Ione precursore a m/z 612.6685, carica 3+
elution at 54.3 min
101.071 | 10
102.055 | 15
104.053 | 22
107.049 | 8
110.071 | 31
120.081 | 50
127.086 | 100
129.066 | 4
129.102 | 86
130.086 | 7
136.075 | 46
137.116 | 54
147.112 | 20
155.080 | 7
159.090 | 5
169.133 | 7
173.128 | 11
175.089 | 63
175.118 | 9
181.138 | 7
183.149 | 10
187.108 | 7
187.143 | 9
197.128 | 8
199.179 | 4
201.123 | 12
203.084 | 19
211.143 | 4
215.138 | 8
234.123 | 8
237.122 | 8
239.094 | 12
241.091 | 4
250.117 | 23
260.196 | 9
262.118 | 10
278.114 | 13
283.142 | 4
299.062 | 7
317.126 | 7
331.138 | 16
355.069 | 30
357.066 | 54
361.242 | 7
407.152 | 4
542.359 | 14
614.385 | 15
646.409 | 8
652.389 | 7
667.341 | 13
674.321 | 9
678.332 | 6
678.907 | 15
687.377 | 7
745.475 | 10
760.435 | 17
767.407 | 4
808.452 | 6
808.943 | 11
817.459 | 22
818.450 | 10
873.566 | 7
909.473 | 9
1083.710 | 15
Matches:
1) AMNYEGSPIKVTLATLK (confidence 0.99)
Theoretical neutral mass: 1834.9863 Da; Precursor error: -1.4 ppm; Bond coverage: 11 of 16; Order taken from the database: A1-M2, G6-S7, P8-I9, T12-A14
Interpreted peaks: y1 at 147.112; y2 at 260.196; y3 at 361.242; y6 at 646.409; y7 at 745.475; y8 at 873.566; y10 at 1083.710; y10 2+ at 542.359; y12 2+ at 614.385; y13 2+ at 678.907; y14 2+ at 760.435; y15 2+ at 817.459; b2 at 203.084; b3 at 317.126; y1-H2O at 129.102; y1-NH3 at 130.086; y15-H2O 2+ at 808.452; y15-NH3 2+ at 808.943; a2 at 175.089; int. NYE at 407.152; immonium E at 102.055; immonium M at 104.053; immonium Y at 136.075

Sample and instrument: The sample comes from Homo sapiens. The sample: material: cell lysate; method: SILAC, Q Exactive; silac pair: MCF-10A vs MCF-7. Ion dissociation was performed by HCD.